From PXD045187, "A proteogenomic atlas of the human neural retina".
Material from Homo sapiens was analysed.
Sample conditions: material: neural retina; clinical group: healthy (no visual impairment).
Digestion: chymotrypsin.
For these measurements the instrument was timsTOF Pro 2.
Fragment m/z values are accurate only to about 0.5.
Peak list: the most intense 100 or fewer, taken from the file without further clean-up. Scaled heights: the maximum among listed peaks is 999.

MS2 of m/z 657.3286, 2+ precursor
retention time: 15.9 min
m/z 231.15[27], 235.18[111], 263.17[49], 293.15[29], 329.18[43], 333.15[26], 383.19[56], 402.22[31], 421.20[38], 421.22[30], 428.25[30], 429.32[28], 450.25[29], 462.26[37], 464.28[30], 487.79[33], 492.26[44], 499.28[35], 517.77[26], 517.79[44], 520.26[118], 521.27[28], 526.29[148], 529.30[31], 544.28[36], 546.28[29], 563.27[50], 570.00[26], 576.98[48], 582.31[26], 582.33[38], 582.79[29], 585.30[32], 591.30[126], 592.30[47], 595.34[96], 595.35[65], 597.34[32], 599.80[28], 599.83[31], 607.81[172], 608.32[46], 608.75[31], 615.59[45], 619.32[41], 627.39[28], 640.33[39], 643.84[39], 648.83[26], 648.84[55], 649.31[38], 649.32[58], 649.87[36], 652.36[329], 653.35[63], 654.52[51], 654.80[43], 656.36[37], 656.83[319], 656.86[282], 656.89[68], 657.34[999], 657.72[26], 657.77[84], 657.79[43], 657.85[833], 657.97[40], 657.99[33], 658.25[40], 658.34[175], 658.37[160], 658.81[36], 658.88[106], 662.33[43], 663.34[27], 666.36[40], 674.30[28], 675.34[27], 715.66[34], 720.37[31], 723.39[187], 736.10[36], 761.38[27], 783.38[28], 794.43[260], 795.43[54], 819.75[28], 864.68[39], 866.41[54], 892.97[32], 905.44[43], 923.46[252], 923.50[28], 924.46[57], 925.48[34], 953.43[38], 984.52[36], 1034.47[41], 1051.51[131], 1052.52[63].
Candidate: VYQEAAGPHQTL (prob. 99%)
Modified residues: none
Molecular formula: C58H88N16O19
Theoretical neutral mass: 1312.6412 Da
Mass error: +1.1 ppm
Share of listed intensity explained: 32%
Bond coverage: 8 of 11
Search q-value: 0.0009
Protein match: Zinc finger and SCAN domain-containing protein 18 (ZSCAN18, Q8TBC5)
Location: 56-67
Order taken from the database: P8-H9, Q10-L12
Fragment ions:
m/z 595.34: y_5
m/z 652.36: y_6
m/z 723.39: y_7
m/z 794.43: y_8
m/z 923.46: y_9
m/z 462.26: y_9++
m/z 1051.51: y_10
m/z 526.29: y_10++
m/z 607.81: y_11++
m/z 263.17: b_2
m/z 520.26: b_4
m/z 591.30: b_5
m/z 662.33: b_6
m/z 953.43: b_9
m/z 905.44: y_9-H2O
m/z 1034.47: y_10-NH3
m/z 235.18: a_2
m/z 492.26: a_4
m/z 563.27: a_5
m/z 521.27: b_4 isotope
m/z 592.30: b_5 isotope
m/z 653.35: y_6 isotope
m/z 795.43: y_8 isotope
m/z 1052.52: y_10 isotope